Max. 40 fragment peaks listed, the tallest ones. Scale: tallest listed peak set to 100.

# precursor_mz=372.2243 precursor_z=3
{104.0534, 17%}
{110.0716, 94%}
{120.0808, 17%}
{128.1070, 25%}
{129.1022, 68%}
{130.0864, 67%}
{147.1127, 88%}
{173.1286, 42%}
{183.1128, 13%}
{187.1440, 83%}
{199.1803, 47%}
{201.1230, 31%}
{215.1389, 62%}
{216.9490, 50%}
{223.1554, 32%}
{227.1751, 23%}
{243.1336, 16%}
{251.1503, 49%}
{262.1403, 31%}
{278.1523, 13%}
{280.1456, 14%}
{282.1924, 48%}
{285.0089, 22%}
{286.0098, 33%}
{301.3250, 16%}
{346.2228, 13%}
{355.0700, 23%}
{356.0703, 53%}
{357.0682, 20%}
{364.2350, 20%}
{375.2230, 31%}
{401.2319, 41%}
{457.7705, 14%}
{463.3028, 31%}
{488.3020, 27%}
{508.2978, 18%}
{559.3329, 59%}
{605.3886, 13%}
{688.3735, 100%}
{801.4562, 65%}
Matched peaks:
m/z 147.11: y1
m/z 559.33: y5
m/z 688.37: y6
m/z 801.46: y7
m/z 401.23: y7^2
m/z 457.77: y8^2
m/z 508.30: y9^2
m/z 201.12: b2
m/z 129.10: y1-18
m/z 130.09: y1-17
m/z 183.11: b2-18
m/z 173.13: a2
Peptide call: VTLLEANRAK
Conf.: 99%
Calculated monoisotopic mass: 1113.6506 Da
Order taken from the database: A6-A9

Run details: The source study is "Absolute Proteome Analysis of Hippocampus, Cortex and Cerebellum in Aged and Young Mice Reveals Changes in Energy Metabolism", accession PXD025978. The sample under study is from Mus musculus. Conditions of this sample: strain: C57BL/10J; extract: SDS lysate, MED FASP LysC and trypsin digest. The enzyme used for digestion was trypsin. MS instrument: Q Exactive HF | fragmentation: HCD.